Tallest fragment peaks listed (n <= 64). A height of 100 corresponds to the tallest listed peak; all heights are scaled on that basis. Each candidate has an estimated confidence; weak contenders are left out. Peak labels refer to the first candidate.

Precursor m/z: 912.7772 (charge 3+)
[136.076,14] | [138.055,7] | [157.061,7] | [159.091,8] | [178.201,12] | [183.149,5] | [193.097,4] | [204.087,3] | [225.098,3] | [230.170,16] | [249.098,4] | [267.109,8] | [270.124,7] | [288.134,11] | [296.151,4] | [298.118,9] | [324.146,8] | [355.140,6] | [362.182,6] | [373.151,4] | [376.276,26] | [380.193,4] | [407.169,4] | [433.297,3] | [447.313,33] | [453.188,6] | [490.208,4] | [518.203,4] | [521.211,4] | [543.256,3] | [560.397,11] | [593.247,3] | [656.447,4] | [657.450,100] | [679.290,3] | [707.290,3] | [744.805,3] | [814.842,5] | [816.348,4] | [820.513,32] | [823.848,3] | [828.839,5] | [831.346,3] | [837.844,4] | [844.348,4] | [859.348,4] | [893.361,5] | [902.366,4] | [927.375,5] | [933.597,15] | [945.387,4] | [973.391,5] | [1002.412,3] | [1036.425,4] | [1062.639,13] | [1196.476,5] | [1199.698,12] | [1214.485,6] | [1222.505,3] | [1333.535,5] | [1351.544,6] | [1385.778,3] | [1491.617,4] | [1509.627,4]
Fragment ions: y1 +K(tmt) = 376.276, y2 +A = 447.313, y3 +I = 560.397, y4 +P = 657.450, y5 +Y = 820.513, y6 +L = 933.597, y7 +E = 1062.639, y8 +H = 1199.698, y9 +W = 1385.778, b3 +EWG = 373.151, b7 = 831.346, b8 +N = 945.387, b9 +G = 1002.412, b11 +PD = 1214.485, b12 +H = 1351.544, b14²⁺ +WH = 837.844, b15²⁺ +E = 902.366, b2-H2O = 298.118, b3-H2O = 355.140, b4-H2O = 518.203, b7-H2O²⁺ = 407.169, b8-H2O = 927.375, b11-H2O = 1196.476, b12-H2O = 1333.535, b14-H2O²⁺ = 828.839, b15-H2O²⁺ = 893.361, a2 = 288.134, int(SH) = 225.098, int(HE-H2O) = 249.098, int(HE) = 267.109, int(HW-CO) = 296.151, int(HW) = 324.146, int(HEL-H2O) = 362.182, int(HEL) = 380.193, int(WHE) = 453.188, int(HELY) = 543.256, imm Y = 136.076, imm W = 159.091, tag ion = 230.170
Rank 1: EWGYASHNGPDHWHELYPIAK(tmt) (high)
Formula: C125[13C]4H175N32[15N]O34 | Calculated monoisotopic mass: 2735.3084 Da | Explained intensity: 79% | Bonds covered: 14 of 20 | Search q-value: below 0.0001 | From protein: Carbonic anhydrase 3 (Ca3, P16015) | Location: 4-24 | Protein's organism: Mus musculus

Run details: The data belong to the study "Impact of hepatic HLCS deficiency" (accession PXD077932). Sample species: Mus musculus. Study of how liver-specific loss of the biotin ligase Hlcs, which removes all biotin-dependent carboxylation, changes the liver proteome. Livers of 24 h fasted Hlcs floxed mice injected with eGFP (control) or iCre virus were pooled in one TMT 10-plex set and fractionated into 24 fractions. Recorded for this sample: run type: fraction series; material: liver; genotype: Hlcs floxed; time: 24 h fasted; tmt mix: eGFP-injected control and iCre-injected Hlcs liver knockout; fraction: 13. Protease: trypsin. Fragmentation by HCD; spectra measured on Orbitrap Fusion Lumos.